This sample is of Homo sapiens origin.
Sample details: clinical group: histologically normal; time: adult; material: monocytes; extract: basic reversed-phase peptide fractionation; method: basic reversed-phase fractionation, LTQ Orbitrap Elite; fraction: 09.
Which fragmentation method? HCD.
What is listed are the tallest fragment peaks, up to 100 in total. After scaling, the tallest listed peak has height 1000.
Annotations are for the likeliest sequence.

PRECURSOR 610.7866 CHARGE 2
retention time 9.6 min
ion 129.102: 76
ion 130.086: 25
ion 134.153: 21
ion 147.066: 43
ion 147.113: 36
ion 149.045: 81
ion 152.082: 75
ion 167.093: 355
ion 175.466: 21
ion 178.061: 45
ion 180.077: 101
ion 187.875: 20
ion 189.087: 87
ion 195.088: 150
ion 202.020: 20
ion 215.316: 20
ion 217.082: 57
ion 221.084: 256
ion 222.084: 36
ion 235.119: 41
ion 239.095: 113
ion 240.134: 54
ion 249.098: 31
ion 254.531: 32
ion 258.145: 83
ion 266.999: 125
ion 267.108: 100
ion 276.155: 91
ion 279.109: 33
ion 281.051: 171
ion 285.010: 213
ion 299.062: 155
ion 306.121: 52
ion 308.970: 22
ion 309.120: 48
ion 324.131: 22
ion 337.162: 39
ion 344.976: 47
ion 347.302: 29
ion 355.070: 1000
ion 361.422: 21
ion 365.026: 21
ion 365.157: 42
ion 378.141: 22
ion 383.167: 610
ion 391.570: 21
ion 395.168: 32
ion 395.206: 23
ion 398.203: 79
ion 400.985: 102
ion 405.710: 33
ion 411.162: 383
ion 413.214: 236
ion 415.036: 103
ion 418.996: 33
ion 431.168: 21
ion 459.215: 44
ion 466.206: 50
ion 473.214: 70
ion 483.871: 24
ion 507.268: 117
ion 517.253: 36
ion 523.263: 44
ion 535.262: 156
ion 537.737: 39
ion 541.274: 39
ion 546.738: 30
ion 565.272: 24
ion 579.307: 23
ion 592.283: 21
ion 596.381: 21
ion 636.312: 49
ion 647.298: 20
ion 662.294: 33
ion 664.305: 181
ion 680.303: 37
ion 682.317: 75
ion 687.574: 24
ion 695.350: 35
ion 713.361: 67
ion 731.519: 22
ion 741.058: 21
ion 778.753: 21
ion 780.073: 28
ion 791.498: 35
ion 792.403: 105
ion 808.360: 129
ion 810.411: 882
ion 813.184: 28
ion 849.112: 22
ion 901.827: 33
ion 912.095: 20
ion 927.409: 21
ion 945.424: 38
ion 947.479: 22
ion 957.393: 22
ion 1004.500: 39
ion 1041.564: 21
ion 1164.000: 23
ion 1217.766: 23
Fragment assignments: 147.11 = y_1 +K, 276.16 = y_2 +E, 413.21 = y_3 +H, 541.27 = y_4 +Q, 713.36 = y_6 +TA, 810.41 = y_7 +P, 405.71 = y_7++, 947.48 = y_8 +H, 1004.50 = y_9 +G, 217.08 = b_2 +SE, 411.16 = b_4 +GH, 680.30 = b_7 +PTA, 808.36 = b_8 +Q, 945.42 = b_9 +H, 473.21 = b_9++, 537.74 = b_10++ +E, 129.10 = y_1-H2O, 130.09 = y_1-NH3, 258.15 = y_2-H2O, 395.21 = y_3-H2O, 523.26 = y_4-H2O, 695.35 = y_6-H2O, 792.40 = y_7-H2O, 662.29 = b_7-H2O, 927.41 = b_9-H2O, 189.09 = a_2, 383.17 = a_4, 306.12 = internal-EGH-H2O, 324.13 = internal-EGH, 337.16 = internal-AQH, 395.17 = internal-QHE, 398.20 = internal-PTAQ, 466.21 = internal-AQHE, 535.26 = internal-PTAQH, 664.31 = internal-PTAQHE
Proposed peptides:
- SEGHPTAQHEK, probability 99%
Chemical formula: C50H77N17O19; Calculated mass: 1219.5582 Da; Precursor error: +0.4 ppm; Bonds covered: 8 of 10; Protein's organism: Homo sapiens; Order taken from the database: S1-E2, T6-A7